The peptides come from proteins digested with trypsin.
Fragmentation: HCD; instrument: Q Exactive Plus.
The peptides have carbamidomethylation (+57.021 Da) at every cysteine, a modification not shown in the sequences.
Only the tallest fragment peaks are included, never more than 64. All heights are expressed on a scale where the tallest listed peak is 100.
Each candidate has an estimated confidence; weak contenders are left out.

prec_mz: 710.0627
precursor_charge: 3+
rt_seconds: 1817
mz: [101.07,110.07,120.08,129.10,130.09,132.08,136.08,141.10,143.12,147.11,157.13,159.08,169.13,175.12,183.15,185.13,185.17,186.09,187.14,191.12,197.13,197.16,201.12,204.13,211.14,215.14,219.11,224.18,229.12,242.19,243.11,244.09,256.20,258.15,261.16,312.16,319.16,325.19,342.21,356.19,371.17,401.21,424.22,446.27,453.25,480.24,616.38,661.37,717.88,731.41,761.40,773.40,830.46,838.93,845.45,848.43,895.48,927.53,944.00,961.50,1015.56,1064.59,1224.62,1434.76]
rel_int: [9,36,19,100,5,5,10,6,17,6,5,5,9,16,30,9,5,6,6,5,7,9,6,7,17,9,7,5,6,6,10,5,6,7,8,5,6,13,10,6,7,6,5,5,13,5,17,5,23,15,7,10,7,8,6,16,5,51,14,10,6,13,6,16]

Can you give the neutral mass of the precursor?
First m/z − 1.00728, then × 3: 2127.166 Da.

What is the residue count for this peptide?
Its length is 19 residues.

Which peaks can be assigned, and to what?
y1 +R	175.12
y4 +LTG	446.27
y6 +AV	616.38
y7 +D	731.41
y9 +PV	927.53
y11 +CH	1224.62
y13 +PL	1434.76
y13^2	717.88
y15^2 +NQ	838.93
y16^2 +L	895.48
y17^2 +P	944.00
b2 +KI	242.19
b9	1064.59
y14-NH3^2	773.40
b2-H2O	224.18
int PVD	312.16
int PLN	325.19
int LNQ	356.19
int PLC	371.17
int PLNQ	453.25
immonium Q	101.07
immonium H	110.07

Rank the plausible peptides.
KIPLNQPLCHPVDAVLTGR
Reliability: very high
Other contenders: n/a